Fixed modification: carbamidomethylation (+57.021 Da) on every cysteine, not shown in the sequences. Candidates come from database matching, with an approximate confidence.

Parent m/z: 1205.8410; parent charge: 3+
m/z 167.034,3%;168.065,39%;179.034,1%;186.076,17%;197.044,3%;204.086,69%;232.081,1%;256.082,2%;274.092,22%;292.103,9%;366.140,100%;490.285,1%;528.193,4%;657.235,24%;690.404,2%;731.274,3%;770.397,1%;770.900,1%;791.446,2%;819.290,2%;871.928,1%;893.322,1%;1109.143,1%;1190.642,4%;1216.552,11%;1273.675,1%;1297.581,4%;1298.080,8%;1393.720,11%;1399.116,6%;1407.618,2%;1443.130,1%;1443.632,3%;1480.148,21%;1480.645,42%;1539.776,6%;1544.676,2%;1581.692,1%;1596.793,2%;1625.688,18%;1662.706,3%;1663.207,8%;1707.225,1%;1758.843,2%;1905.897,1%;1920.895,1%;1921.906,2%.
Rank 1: WN(HexNAc5Hex6Fuc1NeuAc1)VTSLETLK, probability 90%
Calculated mass: 3614.5014 Da | Share of listed intensity explained: 68% | Bonds covered: 3 of 9 | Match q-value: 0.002 | Protein match: Mesothelin (MSLN, Q13421) | Position in protein: 387-396 | Taxon: Homo sapiens | Stretches of unproven order: W1-V3, S5-L6, E7-K10
Assignments: y4 at 490.29 | y6 at 690.40 | y7 at 791.45 | HexNAc-2H2O at 168.07 | HexNAc-H2O at 186.08 | HexNAc at 204.09 | NeuAc-H2O at 274.09 | NeuAc at 292.10 | HexHexNAc at 366.14 | Hex2HexNAc at 528.19 | HexHexNAcNeuAc at 657.24 | Y1+Fuc++ at 770.40 | Y2+Fuc++ at 871.93 | Y0 at 1190.64 | Y1 at 1393.72 | Y1+Fuc at 1539.78 | Y2 at 1596.79 | Y3 at 1758.84 | Y4 at 1920.90 | Y1+Fuc++ iso1 at 770.90 | Y4 iso1 at 1921.91

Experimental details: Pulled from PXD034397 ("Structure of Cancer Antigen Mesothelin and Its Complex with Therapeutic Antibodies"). Sample species: Homo sapiens. The sample: material: patient ascites, purified mesothelin; extract: affinity purified, trypsin digest. The protease here was trypsin. Acquisition instrument: Orbitrap Fusion.